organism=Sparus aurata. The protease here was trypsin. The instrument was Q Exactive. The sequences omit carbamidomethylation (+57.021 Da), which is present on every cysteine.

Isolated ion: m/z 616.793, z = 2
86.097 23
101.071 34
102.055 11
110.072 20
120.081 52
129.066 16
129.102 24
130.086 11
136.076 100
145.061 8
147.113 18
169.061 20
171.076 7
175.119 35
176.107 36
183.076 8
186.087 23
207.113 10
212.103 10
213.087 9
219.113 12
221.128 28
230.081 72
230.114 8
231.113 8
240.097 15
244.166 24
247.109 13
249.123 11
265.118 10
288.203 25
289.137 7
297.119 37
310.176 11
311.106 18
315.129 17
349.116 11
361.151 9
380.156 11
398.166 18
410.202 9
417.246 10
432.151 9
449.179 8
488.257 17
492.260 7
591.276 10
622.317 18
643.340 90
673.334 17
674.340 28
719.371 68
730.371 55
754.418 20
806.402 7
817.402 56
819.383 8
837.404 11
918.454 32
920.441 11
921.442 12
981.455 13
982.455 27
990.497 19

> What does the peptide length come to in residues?
Its length is 11 residues.

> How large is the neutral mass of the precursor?
Using (m/z − 1.00728) × 2, the mass is 1231.571 Da.

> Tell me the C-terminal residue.
Arginine, i.e. R.

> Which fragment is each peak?
* 175.119 = y1
* 288.203 = y2
* 417.246 = y3
* 643.340 = y5
* 730.371 = y6
* 817.402 = y7
* 918.454 = y8
* 315.129 = b3
* 169.061 = b2-H2O
* 297.119 = b3-H2O
* 398.166 = b4-H2O
* 102.055 = a1
* 86.097 = immonium L/I
* 101.071 = immonium Q

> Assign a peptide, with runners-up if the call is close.
#1 EGQTSSPEEIR [99%]

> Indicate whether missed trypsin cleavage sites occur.
Zero missed sites.

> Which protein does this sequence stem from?
Medium-chain acyl-CoA ligase ACSF2, mitochondrial (ACSF2, A0A671Z055), residues 553 to 563.

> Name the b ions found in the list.
b3.

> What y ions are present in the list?
y1, y2, y3, y5, y6, y7 and y8.